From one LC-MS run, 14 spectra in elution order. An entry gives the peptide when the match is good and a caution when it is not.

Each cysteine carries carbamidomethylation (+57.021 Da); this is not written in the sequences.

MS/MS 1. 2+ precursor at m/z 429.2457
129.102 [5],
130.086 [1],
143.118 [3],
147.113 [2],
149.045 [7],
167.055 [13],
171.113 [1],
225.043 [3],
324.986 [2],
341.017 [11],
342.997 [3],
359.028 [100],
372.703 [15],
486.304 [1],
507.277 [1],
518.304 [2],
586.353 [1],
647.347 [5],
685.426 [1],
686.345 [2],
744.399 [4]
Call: GADKPNKK
Confidence in the match: favoured
Competing matches: none found
Precursor neutral mass: 856.477 Da
Ions assigned:
147.11  y1 +K
486.30  y4 +PNK
129.10  y1-H2O
130.09  y1-NH3

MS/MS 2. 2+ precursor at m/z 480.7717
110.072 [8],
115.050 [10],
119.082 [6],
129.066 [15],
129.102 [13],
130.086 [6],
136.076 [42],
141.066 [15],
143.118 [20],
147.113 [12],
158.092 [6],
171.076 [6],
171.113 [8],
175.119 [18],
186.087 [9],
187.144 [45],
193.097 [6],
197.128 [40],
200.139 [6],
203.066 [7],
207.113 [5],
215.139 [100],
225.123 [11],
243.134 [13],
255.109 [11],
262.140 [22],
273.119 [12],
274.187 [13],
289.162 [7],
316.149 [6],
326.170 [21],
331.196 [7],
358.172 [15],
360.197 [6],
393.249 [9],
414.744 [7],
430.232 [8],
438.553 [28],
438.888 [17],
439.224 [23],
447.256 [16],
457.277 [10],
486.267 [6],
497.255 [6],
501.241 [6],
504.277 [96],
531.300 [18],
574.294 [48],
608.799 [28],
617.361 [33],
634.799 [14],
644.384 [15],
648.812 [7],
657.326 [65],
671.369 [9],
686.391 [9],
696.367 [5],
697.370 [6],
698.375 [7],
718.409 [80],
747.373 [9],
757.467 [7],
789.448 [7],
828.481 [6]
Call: SDLLK(gg)NR picked at isotope +1
Confidence in the match: uncertain
Competing matches: none found
Precursor neutral mass: 959.529 Da (M+1 peak)
Ions assigned:
175.12  y1 +R
289.16  y2 +N
531.30  y3 +K(gg)
644.38  y4 +L
757.47  y5 +L
203.07  b2 +SD
316.15  b3 +L
671.37  b5 +LK(gg)
158.09  y1-NH3

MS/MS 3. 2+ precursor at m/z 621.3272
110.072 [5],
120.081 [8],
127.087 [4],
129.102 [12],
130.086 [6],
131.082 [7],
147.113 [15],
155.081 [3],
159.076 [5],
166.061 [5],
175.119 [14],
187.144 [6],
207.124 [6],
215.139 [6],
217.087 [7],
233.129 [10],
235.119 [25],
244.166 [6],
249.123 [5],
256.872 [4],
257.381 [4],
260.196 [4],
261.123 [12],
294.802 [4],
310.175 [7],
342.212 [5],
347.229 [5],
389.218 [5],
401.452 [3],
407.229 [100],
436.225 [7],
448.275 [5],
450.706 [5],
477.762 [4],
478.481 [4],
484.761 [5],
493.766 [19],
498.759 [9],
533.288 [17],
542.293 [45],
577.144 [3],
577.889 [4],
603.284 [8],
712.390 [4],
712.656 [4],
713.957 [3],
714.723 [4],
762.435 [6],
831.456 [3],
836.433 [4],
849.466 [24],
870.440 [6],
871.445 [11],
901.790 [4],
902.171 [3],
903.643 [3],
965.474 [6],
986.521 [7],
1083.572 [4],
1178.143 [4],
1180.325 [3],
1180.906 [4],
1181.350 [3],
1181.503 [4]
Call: SAPHSTNVTSLK
Confidence in the match: secure
Competing matches: none found
Elemental formula: C52H88N16O19; Calculated mass: 1240.6412 Da; Mass error: -1.1 ppm; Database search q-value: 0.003; Protein match: WD40 repeat protein (A0A0F7SS55); Organism: Phaffia rhodozyma; Precursor neutral mass: 1240.640 Da; Peptide ends: one end was not made by the enzyme; Residues the ladder does not order: S1-A2, T6-V8
Ions assigned:
147.11  y1 +K
260.20  y2 +L
347.23  y3 +S
448.28  y4 +T
762.44  y7 +TNV
849.47  y8 +S
986.52  y9 +H
493.77  y9²⁺
1083.57  y10 +P
542.29  y10²⁺
159.08  b2 +SA
129.10  y1-H2O
130.09  y1-NH3
831.46  y8-H2O
484.76  y9-H2O²⁺
533.29  y10-H2O²⁺
131.08  a2
110.07  immonium H

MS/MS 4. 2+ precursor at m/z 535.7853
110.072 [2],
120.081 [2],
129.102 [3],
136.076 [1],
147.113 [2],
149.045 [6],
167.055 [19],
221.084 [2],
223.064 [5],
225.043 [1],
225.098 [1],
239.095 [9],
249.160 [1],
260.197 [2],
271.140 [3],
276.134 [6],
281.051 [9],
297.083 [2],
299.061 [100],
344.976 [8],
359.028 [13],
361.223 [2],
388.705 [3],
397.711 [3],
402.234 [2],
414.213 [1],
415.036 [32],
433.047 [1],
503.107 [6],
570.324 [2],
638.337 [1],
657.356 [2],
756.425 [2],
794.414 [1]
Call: YLHSPAPGTK
Confidence in the match: probable
Competing matches: none found
Elemental formula: C49H75N13O14; Calculated mass: 1069.5556 Da; Mass error: +0.4 ppm; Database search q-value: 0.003; Protein match: phosphoglucomutase (alpha-D-glucose-1,6-bisphosphate-dependent) (A0A0F7SJW7); Organism: Phaffia rhodozyma; Precursor neutral mass: 1069.556 Da; Peptide ends: one end was not made by the enzyme; Residues the ladder does not order: Y1-L2, P5-A6, P7-T9
Ions assigned:
147.11  y1 +K
402.23  y4 +PGT
570.32  y6 +PA
657.36  y7 +S
794.41  y8 +H
397.71  y8²⁺
414.21  b3 +YLH
129.10  y1-H2O
388.71  y8-H2O²⁺
249.16  a2
110.07  immonium H
136.08  immonium Y

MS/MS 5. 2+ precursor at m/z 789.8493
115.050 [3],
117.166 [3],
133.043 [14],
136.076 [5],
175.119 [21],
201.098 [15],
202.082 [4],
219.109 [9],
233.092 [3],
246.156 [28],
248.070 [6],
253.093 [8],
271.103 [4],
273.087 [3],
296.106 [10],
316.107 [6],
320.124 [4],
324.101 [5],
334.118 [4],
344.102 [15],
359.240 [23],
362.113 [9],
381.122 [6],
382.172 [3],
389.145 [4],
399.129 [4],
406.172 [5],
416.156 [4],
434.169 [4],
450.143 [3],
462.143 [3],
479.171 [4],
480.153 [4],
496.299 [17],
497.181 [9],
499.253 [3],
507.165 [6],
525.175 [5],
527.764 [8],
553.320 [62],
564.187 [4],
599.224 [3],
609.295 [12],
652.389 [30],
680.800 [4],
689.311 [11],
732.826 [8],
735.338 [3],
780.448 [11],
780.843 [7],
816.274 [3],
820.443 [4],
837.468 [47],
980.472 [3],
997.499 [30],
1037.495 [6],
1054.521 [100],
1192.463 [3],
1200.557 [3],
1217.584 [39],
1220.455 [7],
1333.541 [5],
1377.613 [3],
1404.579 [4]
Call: GGSCYGCGQVGHLAR
Confidence in the match: secure
Competing matches: none found
Elemental formula: C63H99N23O21S2; Calculated mass: 1577.6827 Da; Mass error: +0.8 ppm; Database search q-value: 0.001; Protein match: Zinc knuckle domain protein (A0A0F7SHP6); Organism: Phaffia rhodozyma; Precursor neutral mass: 1577.684 Da; Peptide ends: one end was not made by the enzyme; Residues the ladder does not order: none
Ions assigned:
175.12  y1 +R
246.16  y2 +A
359.24  y3 +L
496.30  y4 +H
553.32  y5 +G
652.39  y6 +V
780.45  y7 +Q
837.47  y8 +G
997.50  y9 +C
499.25  y9²⁺
1054.52  y10 +G
527.76  y10²⁺
1217.58  y11 +Y
609.30  y11²⁺
1377.61  y12 +C
689.31  y12²⁺
732.83  y13²⁺ +S
115.05  b2 +GG
202.08  b3 +S
362.11  b4 +C
525.18  b5 +Y
1220.46  b12
1333.54  b13 +L
1404.58  b14 +A
820.44  y8-NH3
980.47  y9-NH3
1037.50  y10-NH3
1200.56  y11-NH3
680.80  y12-NH3²⁺
344.10  b4-H2O
507.17  b5-H2O
564.19  b6-H2O
334.12  a4
497.18  a5
1192.46  a12
780.84  parent-H2O²⁺
248.07  int SC
296.11  int CY-CO
324.10  int CY
381.12  int CYG
133.04  immonium C(cam)
136.08  immonium Y

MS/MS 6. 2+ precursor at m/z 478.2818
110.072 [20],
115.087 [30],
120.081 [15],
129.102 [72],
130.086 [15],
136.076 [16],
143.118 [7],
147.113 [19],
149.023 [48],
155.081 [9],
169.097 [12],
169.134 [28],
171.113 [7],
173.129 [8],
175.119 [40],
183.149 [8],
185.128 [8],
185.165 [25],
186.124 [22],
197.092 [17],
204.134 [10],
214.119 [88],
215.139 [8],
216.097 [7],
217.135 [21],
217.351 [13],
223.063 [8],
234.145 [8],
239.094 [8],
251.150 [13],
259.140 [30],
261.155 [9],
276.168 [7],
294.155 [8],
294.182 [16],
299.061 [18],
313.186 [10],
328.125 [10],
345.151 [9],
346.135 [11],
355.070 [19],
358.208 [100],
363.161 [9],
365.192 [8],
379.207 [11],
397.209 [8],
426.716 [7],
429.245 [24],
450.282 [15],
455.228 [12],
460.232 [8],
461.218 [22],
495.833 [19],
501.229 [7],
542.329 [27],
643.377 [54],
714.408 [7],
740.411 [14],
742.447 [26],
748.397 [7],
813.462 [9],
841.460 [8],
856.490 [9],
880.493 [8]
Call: VNVTLAPGGK
Confidence in the match: secure
Competing matches: none found
Elemental formula: C42H74N12O13; Calculated mass: 954.5498 Da; Mass error: -0.8 ppm; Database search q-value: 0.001; Protein match: 40S ribosomal protein S30 (A0A0F7SP60); Organism: Phaffia rhodozyma; Precursor neutral mass: 954.549 Da; Peptide ends: one end was not made by the enzyme; Residues the ladder does not order: none
Ions assigned:
147.11  y1 +K
204.13  y2 +G
261.16  y3 +G
358.21  y4 +P
429.25  y5 +A
542.33  y6 +L
643.38  y7 +T
742.45  y8 +V
856.49  y9 +N
214.12  b2 +VN
313.19  b3 +V
129.10  y1-H2O
130.09  y1-NH3
197.09  b2-NH3
397.21  b4-NH3
186.12  a2

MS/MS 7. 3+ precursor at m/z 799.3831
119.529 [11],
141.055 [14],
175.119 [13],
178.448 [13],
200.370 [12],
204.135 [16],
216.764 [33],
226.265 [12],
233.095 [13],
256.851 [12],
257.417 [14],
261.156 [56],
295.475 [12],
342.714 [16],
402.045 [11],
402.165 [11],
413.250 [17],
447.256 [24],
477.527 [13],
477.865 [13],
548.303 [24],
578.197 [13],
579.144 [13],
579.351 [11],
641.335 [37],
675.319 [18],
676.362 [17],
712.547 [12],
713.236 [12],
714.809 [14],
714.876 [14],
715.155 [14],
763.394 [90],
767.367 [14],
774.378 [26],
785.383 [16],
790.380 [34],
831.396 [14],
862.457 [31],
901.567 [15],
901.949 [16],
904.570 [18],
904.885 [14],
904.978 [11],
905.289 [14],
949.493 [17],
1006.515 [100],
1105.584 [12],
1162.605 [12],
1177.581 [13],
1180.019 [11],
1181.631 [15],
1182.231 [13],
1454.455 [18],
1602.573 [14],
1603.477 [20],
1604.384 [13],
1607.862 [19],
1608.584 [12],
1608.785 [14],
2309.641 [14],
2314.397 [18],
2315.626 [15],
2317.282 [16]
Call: MTEK(gg)AVGSGGSN(deam)GVGSVSQTSVGGK
Confidence in the match: probable
Competing matches: none found
Elemental formula: C95H162N30O40S; Calculated mass: 2395.1285 Da; Mass error: -0.4 ppm; Protein match: 1-phosphatidylinositol 4-kinase (A0A0F7SMK8); Organism: Phaffia rhodozyma; Precursor neutral mass: 2395.127 Da; Residues the ladder does not order: M1-T2, E3-A5, S8-N12, S21-V22, G24-K25
Ions assigned:
204.14  y2 +GK
261.16  y3 +G
447.26  y5 +SV
548.30  y6 +T
676.36  y7 +Q
763.39  y8 +S
862.46  y9 +V
949.49  y10 +S
1006.52  y11 +G
1105.58  y12 +V
1162.61  y13 +G
233.10  b2 +MT
675.32  b5 +EK(gg)A
774.38  b6 +V
831.40  b7 +G
413.25  int K(gg)AV

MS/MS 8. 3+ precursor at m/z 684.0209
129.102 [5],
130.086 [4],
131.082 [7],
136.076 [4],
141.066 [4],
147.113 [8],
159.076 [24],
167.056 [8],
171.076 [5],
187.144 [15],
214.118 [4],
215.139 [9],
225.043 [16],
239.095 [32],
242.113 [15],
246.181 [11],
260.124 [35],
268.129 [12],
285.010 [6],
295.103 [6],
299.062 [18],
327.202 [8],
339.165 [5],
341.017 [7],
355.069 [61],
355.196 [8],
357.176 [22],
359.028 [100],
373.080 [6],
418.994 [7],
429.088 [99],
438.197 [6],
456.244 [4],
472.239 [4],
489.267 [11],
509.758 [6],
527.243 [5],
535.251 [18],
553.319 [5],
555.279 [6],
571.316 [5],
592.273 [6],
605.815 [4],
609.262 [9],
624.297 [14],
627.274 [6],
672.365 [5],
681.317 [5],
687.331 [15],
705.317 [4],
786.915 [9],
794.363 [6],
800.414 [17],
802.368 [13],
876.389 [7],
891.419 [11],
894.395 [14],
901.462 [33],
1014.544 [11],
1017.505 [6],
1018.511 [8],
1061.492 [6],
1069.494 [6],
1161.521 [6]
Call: no confident match
Precursor neutral mass: 2049.041 Da

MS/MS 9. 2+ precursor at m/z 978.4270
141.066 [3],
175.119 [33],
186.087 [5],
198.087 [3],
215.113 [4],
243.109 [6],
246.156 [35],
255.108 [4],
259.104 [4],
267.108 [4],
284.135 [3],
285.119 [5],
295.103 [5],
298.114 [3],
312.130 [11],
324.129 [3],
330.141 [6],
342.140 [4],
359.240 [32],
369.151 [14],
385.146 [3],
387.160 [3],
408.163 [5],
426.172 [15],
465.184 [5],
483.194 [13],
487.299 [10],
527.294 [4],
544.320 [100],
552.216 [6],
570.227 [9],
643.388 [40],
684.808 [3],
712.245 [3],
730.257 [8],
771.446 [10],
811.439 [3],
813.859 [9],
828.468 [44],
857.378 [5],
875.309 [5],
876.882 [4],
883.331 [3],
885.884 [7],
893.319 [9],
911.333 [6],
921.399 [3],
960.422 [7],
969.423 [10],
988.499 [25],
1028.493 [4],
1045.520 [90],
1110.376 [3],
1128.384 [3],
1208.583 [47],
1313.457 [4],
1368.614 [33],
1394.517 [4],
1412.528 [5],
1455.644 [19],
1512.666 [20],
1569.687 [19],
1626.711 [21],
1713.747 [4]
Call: GGAGSGGGSCYGCGQVGQLAR
Confidence in the match: favoured
Competing matches: none found
Precursor neutral mass: 1954.839 Da
Ions assigned:
175.12  y1 +R
246.16  y2 +A
359.24  y3 +L
487.30  y4 +Q
544.32  y5 +G
643.39  y6 +V
771.45  y7 +Q
828.47  y8 +G
988.50  y9 +C
1045.52  y10 +G
1208.58  y11 +Y
1368.61  y12 +C
684.81  y12²⁺
1455.64  y13 +S
1512.67  y14 +G
1569.69  y15 +G
1626.71  y16 +G
813.86  y16²⁺
1713.75  y17 +S
857.38  y17²⁺
885.88  y18²⁺ +G
921.40  y19²⁺ +A
186.09  b3 +GGA
243.11  b4 +G
330.14  b5 +S
387.16  b6 +G
911.33  b11
1128.38  b13 +GC
1313.46  b15 +GQ
1412.53  b16 +V
527.29  y5-NH3
811.44  y8-NH3
1028.49  y10-NH3
876.88  y18-H2O²⁺
312.13  b5-H2O
369.15  b6-H2O
426.17  b7-H2O
483.19  b8-H2O
570.23  b9-H2O
730.26  b10-H2O
893.32  b11-H2O
1110.38  b13-H2O
1394.52  b16-H2O
215.11  a4
883.33  a11
969.42  parent-H2O²⁺
259.10  int GSGG

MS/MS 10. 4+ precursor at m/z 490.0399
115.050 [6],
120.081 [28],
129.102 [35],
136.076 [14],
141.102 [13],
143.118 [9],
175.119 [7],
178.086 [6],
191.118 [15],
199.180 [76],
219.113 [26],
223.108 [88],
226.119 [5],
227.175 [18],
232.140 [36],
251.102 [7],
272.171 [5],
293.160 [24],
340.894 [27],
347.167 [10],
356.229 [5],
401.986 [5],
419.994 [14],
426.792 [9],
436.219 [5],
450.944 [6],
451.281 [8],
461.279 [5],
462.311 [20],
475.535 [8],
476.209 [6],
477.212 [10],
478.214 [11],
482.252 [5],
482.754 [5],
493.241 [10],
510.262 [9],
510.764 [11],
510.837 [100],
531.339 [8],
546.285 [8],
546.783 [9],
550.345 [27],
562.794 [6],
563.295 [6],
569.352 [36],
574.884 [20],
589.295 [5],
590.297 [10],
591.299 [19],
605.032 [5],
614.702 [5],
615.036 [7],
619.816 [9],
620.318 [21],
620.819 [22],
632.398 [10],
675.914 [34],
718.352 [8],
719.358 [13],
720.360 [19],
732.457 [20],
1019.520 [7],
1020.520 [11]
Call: SYK(gg)LSDKPAVLLVRPR picked at isotope +1
Confidence in the match: secure
Competing matches: none found
Elemental formula: C88H150N26O24; Calculated mass: 1955.1316 Da; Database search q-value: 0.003; Precursor neutral mass: 1956.130 Da (M+1 peak); Residues the ladder does not order: S1-Y2, V10-R14
Ions assigned:
175.12  y1 +R
272.17  y2 +P
426.79  y7²⁺
462.31  y8²⁺ +A
510.84  y9²⁺ +P
340.89  y9³⁺
574.88  y10²⁺ +K
632.40  y11²⁺ +D
675.91  y12²⁺ +S
450.94  y12³⁺
732.46  y13²⁺ +L
569.35  y14³⁺ +K(gg)
251.10  b2 +SY
493.24  b3 +K(gg)
476.21  b3-NH3
589.30  b4-NH3
223.11  a2
199.18  int LL-CO
227.18  int LL
356.23  int K(gg)L
136.08  immonium Y
451.28  y12³⁺ M+1
590.30  b4-NH3 M+1

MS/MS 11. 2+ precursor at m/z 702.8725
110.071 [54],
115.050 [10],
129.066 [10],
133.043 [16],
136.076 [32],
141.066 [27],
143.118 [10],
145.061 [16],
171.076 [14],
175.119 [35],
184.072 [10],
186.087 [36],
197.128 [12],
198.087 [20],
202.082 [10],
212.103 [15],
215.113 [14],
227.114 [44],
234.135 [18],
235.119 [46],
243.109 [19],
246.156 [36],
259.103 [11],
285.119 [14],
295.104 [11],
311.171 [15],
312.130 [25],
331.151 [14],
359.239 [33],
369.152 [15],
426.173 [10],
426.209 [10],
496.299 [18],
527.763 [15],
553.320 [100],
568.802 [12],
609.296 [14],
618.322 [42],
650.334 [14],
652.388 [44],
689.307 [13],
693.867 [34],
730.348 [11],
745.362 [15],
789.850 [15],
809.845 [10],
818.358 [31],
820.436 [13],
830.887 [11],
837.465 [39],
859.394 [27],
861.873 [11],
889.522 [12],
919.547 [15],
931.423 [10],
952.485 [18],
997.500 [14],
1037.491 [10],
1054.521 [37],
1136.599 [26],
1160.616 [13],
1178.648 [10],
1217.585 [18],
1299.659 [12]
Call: HPNVVIGYVAQHA
Confidence in the match: uncertain
Competing matches: none found
Precursor neutral mass: 1403.730 Da
Ions assigned:
227.11  y2 +HA
426.21  y4 +AQ
745.36  y7 +GYV
235.12  b2 +HP
331.15  b3-H2O
1160.62  b11-H2O
693.87  parent-H2O²⁺
311.17  int PNV
110.07  immonium H
136.08  immonium Y

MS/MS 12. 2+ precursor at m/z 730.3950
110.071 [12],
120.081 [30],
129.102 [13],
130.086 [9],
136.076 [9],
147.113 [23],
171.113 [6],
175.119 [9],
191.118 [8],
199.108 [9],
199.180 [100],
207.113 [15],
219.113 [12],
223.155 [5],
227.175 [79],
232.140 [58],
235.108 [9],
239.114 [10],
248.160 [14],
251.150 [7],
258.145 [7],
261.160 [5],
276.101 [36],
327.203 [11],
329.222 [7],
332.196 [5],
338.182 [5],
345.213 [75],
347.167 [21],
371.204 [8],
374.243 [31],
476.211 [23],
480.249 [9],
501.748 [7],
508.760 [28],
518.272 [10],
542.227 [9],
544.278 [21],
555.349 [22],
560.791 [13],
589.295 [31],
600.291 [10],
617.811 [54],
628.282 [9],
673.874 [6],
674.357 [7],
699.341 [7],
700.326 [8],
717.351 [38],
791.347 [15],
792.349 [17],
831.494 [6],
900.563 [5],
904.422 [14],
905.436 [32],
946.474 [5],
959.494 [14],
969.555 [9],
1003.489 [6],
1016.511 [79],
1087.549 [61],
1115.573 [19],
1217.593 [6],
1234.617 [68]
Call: SFQQHYIPLPTK picked at isotope +1
Confidence in the match: secure
Competing matches: none found
Elemental formula: C69H103N17O18; Calculated mass: 1457.7667 Da; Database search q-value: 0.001; Protein match: Uncharacterized protein (A0A0F7SKD7); Organism: Phaffia rhodozyma; Precursor neutral mass: 1458.775 Da (M+1 peak); Residues the ladder does not order: S1-F2, Q3-H5, P8-L9
Ions assigned:
147.11  y1 +K
248.16  y2 +T
345.21  y3 +P
555.35  y5 +PL
831.49  y7 +YI
235.11  b2 +SF
628.28  b5 +QQH
791.35  b6 +Y
129.10  y1-H2O
130.09  y1-NH3
327.20  y3-H2O
207.11  a2
600.29  a5
110.07  immonium H
120.08  immonium F
136.08  immonium Y
792.35  b6 M+1

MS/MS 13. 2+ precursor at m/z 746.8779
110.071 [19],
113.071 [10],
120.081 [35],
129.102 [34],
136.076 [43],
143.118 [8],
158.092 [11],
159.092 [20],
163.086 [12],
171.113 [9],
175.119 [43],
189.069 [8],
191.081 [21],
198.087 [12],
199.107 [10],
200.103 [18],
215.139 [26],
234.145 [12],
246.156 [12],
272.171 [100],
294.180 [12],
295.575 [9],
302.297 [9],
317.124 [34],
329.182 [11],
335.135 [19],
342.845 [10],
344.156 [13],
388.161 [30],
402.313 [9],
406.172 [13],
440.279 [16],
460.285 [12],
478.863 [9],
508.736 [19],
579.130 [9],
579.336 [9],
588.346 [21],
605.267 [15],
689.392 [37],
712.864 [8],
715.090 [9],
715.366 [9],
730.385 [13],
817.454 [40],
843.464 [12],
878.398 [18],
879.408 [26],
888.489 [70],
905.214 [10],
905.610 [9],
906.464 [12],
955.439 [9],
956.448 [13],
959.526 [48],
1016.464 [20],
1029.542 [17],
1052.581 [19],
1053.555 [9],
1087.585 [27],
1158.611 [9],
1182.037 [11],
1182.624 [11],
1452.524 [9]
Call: (carb)-FGSAQAAQTGATLAR
Confidence in the match: probable
Competing matches: none found
Elemental formula: C62H101N21O22; Calculated mass: 1491.7430 Da; Mass error: -1.2 ppm; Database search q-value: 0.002; Protein match: Plasma membrane ATPase (A0A0F7SPR8); Organism: Phaffia rhodozyma; Precursor neutral mass: 1491.741 Da; Residues the ladder does not order: G2-S3, G10-A11, T12-L13
Ions assigned:
175.12  y1 +R
246.16  y2 +A
460.29  y4 +TL
588.35  y6 +GA
689.39  y7 +T
817.45  y8 +Q
888.49  y9 +A
959.53  y10 +A
1087.59  y11 +Q
1158.61  y12 +A
191.08  b1 +(carb)-F
335.14  b3 +GS
406.17  b4 +A
605.27  b6 +QA
158.09  y1-NH3
317.12  b3-H2O
388.16  b4-H2O
163.09  a1
200.10  int AQ
215.14  int TL
344.16  int GSAQ
120.08  immonium F

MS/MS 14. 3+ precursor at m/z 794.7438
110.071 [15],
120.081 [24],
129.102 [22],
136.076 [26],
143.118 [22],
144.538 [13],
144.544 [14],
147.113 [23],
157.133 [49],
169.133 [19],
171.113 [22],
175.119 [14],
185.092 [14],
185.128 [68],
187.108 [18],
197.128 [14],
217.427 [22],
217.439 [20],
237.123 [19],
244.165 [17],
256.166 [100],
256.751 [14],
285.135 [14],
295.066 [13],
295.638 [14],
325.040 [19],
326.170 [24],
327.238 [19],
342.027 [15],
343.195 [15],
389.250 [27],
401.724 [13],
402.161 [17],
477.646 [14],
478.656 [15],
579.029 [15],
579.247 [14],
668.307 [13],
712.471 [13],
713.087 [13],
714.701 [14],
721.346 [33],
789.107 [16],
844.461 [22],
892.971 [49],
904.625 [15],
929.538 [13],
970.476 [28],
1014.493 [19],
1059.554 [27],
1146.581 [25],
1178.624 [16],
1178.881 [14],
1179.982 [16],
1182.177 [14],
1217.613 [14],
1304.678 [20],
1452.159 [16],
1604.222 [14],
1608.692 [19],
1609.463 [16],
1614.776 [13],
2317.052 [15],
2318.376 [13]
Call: ALAVSPVEYSFASGSAGGNNIK(gg)K picked at isotope +1
Confidence in the match: probable
Competing matches: none found
Elemental formula: C104H165N29O35; Calculated mass: 2380.2023 Da; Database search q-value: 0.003; Protein match: Pre-mRNA-splicing factor PRP46 (A0A0F7SX99); Organism: Phaffia rhodozyma; Precursor neutral mass: 2381.210 Da (M+1 peak); Residues the ladder does not order: A1-L2, V4-S5, P6-E8, Y9-F11, G14-A16, G17-I21
Ions assigned:
147.11  y1 +K
389.25  y2 +K(gg)
844.46  y7
1059.55  y10 +GSA
1146.58  y11 +S
1217.61  y12 +A
1614.78  y15 +YSF
970.48  y18²⁺ +PVE
185.13  b2 +AL
256.17  b3 +A
129.10  y1-H2O
157.13  a2
326.17  int PVE
120.08  immonium F
136.08  immonium Y

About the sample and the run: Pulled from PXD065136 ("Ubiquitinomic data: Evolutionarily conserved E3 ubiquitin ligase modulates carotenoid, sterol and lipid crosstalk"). The sample comes from Phaffia rhodozyma. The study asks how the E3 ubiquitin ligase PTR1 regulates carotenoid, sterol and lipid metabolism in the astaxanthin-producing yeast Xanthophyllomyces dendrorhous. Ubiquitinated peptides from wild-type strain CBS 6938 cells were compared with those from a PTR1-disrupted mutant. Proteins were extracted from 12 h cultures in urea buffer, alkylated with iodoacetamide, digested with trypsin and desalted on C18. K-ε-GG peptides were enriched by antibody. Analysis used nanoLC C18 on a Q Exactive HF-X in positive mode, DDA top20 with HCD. The sample: strain: CBS 6938; genotype: wild type; material: cells; time: 12 h culture; extract: K-ε-GG ubiquitin remnant peptide enrichment. Enzymatic digestion was performed using trypsin. Instrument: Q Exactive HF-X (fragmentation by HCD).